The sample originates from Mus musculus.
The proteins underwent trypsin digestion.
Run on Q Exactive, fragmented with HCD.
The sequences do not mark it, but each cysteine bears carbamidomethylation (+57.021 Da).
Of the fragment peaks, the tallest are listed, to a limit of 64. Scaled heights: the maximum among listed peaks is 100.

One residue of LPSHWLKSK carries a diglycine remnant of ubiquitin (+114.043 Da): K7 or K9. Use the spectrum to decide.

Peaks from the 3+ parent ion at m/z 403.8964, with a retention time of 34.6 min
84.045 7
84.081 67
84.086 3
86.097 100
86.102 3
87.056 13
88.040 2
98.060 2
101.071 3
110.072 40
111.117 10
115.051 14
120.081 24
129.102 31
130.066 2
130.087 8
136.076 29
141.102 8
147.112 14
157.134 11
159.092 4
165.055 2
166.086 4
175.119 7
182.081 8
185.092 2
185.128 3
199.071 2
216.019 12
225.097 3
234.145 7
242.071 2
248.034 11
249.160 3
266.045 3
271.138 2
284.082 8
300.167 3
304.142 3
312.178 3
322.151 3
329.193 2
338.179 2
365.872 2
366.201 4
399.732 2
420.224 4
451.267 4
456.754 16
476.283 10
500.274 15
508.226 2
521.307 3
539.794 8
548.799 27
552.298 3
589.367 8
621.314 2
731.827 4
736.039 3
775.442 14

Judged by y1 at 147.112 and y2 at 234.145, the fit is to K7 and not to K9. K7 is the modified position, so the peptide reads LPSHWLK(+114.04)SK.

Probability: 0.99
Fragment ions:
84.081 → imm K-NH3
86.097 → imm L/I
110.072 → imm H
129.102 → y1-H2O
130.087 → y1-NH3
147.112 → y1
159.092 → imm W
185.092 → internal-PS
225.097 → internal-SH
234.145 → y2
304.142 → internal-PSH-H2O
322.151 → internal-PSH
366.201 → y8+++
456.754 → y6++
476.283 → y3
500.274 → y7++
508.226 → internal-PSHW
539.794 → y8-H2O++
548.799 → y8++
589.367 → y4
621.314 → b5
775.442 → y5